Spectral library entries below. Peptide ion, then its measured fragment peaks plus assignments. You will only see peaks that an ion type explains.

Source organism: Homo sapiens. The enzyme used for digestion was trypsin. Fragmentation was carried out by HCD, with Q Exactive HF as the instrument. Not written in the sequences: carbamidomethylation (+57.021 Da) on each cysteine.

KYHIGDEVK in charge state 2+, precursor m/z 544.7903
84.045	129	E-H2O immonium
84.081	592	K-NH3 immonium
86.097	338	L/I immonium
88.040	153	D immonium
101.108	57	a1
102.055	153	E immonium
110.072	211	H immonium
129.102	999	y1-H2O
130.087	229	y1-NH3
136.076	489	Y immonium
147.113	636	y1
246.182	154	y2
292.165	101	b2
399.212	173	y7 2+
536.278	61	precursor-NH3 2+
547.273	130	y5
660.359	124	y6
797.416	175	y7
843.401	84	b7
942.460	57	b8
960.479	81	y8
How sure: firm

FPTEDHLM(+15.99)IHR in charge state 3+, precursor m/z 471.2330
102.056	53	E immonium
110.072	206	H immonium
120.081	999	F immonium
175.119	223	y1
217.134	56	a2
312.179	38	y2
411.723	65	y6 2+
422.208	171	y10 3+
425.262	113	y3
443.177	36	internal-PTED
469.238	46	y7 2+
508.303	90	y4-CH4SO
533.759	43	y8 2+
572.299	61	y4
584.282	200	y9 2+
600.810	112	y10-CH4SO 2+
621.384	60	y5-CH4SO
632.808	85	y10 2+
685.381	40	y5
758.444	33	y6-CH4SO
How sure: firm